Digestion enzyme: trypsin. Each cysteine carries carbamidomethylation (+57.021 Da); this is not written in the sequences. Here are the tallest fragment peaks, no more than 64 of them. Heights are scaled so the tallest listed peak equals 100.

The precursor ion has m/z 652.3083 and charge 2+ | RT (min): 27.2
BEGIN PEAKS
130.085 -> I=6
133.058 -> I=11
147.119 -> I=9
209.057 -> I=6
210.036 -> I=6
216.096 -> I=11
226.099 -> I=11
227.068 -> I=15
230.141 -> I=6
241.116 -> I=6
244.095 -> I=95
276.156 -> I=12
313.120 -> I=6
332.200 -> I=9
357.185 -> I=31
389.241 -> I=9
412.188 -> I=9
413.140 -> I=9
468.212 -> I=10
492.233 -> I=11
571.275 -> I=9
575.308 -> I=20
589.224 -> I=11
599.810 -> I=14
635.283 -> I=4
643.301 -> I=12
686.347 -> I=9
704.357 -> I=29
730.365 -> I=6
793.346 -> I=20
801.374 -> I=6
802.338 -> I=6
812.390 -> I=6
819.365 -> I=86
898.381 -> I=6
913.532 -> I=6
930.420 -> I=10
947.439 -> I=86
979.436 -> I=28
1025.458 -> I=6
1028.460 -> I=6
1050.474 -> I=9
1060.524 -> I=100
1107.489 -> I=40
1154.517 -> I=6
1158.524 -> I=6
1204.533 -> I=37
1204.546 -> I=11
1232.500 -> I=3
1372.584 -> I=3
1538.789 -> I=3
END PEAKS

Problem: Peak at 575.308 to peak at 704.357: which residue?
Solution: The distance between the peaks is 129.049, which fits the residue mass of glutamate (E), 129.043.

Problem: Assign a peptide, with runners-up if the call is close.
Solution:
  DQLQDEGELEK: 90%

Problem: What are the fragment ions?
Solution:
| m/z | ion |
|---|---|
| 227.068 | b2-17 |
| 244.095 | b2 |
| 276.156 | y2 |
| 389.241 | y3 |
| 468.212 | b4-17 |
| 575.308 | y5 |
| 643.301 | precursor-18^2+ |
| 686.347 | y6-18 |
| 704.357 | y6 |
| 801.374 | y7-18 |
| 930.420 | y8-17 |
| 947.439 | y8 |
| 1028.460 | b9 |
| 1060.524 | y9 |

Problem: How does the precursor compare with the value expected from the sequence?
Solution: Referenced to the computed m/z of 652.3042, the error is +6.2 ppm.

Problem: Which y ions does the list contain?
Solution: y2, y3, y5, y6, y8 and y9.

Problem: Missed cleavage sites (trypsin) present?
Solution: The peptide contains none.